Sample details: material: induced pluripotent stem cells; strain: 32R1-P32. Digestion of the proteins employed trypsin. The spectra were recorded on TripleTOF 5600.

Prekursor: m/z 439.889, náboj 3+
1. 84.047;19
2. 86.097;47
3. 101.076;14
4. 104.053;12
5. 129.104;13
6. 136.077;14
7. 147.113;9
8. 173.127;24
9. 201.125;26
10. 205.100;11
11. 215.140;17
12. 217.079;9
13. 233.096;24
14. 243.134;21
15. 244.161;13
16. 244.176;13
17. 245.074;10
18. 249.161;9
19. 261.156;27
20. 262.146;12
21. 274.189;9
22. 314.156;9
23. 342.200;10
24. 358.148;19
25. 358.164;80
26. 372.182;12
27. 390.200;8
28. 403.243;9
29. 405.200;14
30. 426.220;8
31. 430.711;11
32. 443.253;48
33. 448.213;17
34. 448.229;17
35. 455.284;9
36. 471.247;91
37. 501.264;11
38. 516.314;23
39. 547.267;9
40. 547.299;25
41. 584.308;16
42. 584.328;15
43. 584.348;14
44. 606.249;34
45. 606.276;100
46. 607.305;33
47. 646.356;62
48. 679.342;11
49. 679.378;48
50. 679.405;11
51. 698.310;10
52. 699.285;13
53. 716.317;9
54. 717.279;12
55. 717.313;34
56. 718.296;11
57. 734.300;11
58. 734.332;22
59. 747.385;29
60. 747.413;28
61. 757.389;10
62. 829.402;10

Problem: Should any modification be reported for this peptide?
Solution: The answer is no.

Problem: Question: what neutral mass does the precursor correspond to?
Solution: 1316.645 Da, the result of (m/z minus 1.00728) times 3.

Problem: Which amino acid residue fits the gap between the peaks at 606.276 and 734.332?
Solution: gap=128.056; residue=glutamine (Q); residue mass=128.059

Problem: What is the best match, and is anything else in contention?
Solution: IEDLLQSEENK
ID confidence: 0.99
Competing matches: nothing close

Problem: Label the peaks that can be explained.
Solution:
86.097 → imm(L/I)
129.104 → y1-H2O+
147.113 → y1+
215.140 → a2+
243.134 → b2+
261.156 → y2+
358.164 → b3+
372.182 → y3-H2O+
390.200 → y3+
443.253 → a4+
471.247 → b4+
584.328 → b5+
606.276 → y5+
716.317 → y6-H2O+
717.313 → y6-NH3+
734.332 → y6+
829.402 → y7-H2O+

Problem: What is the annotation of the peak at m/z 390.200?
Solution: m/z 390.200 corresponds to y3+, i.e. the last 3 residues (ENK), charge 1+.

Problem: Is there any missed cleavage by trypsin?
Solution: None.

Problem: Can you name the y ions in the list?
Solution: y1, y2, y3, y5 and y6.

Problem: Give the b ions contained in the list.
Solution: b2, b3, b4 and b5.